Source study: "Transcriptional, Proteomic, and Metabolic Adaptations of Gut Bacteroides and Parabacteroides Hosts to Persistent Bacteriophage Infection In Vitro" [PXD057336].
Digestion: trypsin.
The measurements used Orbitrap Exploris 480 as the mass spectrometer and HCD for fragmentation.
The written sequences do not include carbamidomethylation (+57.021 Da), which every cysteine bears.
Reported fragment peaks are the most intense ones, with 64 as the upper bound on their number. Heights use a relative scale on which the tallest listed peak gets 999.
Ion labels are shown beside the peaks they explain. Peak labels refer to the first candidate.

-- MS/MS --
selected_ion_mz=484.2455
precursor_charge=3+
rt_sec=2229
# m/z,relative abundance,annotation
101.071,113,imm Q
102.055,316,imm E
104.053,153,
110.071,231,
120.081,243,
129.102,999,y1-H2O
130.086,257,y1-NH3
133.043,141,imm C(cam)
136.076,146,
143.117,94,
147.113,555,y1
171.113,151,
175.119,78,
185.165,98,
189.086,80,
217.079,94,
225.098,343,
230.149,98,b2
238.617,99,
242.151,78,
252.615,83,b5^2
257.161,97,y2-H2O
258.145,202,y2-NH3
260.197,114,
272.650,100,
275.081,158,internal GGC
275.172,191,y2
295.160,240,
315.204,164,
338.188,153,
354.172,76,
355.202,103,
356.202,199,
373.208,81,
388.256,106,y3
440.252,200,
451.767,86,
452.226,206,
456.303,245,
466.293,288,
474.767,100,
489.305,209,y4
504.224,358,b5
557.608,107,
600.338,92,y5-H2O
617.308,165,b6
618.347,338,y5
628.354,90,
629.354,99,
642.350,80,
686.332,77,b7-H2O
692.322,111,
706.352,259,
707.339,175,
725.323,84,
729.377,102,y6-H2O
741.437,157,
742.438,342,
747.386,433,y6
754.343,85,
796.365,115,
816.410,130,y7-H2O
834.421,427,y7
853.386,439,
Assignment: TKGGCLSEETIQK
Reliability: near certain
Close rivals: -
Modifications: only the fixed ones; Monoisotopic mass: 1449.7133 Da; Matched intensity: 47%; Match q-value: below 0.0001; Measured neutral mass: 1449.715 Da; Order taken from the database: T1-K2, G3-C5